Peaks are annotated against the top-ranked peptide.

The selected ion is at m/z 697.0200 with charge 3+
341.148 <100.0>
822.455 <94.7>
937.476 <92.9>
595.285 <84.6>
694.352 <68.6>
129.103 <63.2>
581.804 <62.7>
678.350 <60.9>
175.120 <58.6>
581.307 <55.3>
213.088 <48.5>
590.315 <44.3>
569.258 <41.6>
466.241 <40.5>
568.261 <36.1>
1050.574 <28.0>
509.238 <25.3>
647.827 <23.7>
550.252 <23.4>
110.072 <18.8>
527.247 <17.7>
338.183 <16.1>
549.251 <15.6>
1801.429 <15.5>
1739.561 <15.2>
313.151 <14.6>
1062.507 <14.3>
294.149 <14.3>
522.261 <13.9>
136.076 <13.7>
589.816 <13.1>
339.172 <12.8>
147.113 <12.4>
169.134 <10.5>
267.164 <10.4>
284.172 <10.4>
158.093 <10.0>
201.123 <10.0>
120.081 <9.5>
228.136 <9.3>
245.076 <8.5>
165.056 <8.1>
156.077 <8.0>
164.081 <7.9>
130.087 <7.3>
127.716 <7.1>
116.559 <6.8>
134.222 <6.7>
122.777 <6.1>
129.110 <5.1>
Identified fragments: 175.120 y1 +R, 338.183 y2 +Y, 466.241 y3 +Q, 595.285 y4 +E, 694.352 y5 +V, 822.455 y6 +K, 937.476 y7 +D, 1050.574 y8 +L, 589.816 y9^2 +Q, 158.093 y1-NH3, 339.172 y5-NH3^2, 581.307 y9-NH3^2, 213.088 internal PD, 341.148 internal PDQ, 569.258 internal PDQLD, 136.076 imm(Y), 581.804 y9-NH3^2 M+1
Candidate peptides:
1. (+42.01)-AGMLQRPDQLDKVEQYR (prob. 0.90)
Mods: acetylation on the N-terminus; Calculated monoisotopic mass: 2088.0422 Da; Mass error: -1.9 ppm; Share of listed intensity explained: 60%; Bond coverage: 9 of 16; Observed mass: 2088.038 Da

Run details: Source organism: Homo sapiens. The method of fragmentation was HCD.